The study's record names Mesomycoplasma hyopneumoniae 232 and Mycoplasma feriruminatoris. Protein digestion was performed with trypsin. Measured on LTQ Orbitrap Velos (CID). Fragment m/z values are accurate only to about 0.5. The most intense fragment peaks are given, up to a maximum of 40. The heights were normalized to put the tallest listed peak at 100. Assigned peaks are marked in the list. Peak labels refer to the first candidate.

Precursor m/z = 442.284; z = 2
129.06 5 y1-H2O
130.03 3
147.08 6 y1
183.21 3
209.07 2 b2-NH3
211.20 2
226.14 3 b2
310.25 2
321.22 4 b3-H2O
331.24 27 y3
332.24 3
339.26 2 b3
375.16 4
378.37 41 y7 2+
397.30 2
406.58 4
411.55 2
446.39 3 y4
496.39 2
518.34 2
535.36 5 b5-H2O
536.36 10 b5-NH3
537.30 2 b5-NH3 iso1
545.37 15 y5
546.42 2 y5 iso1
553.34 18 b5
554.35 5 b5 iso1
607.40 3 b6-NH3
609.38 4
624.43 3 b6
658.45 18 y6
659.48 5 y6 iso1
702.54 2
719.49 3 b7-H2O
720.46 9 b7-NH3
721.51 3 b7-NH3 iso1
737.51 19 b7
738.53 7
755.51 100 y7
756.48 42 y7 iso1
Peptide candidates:
1. KPIVDALK, probability 99%
Chemical formula: C41H74N10O11
Calculated monoisotopic mass: 882.5539 Da
Backbone bonds with an ion: 7 of 7
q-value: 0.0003
Protein: Chaperone protein DnaK (dnaK, Q49539)
Location: 290-297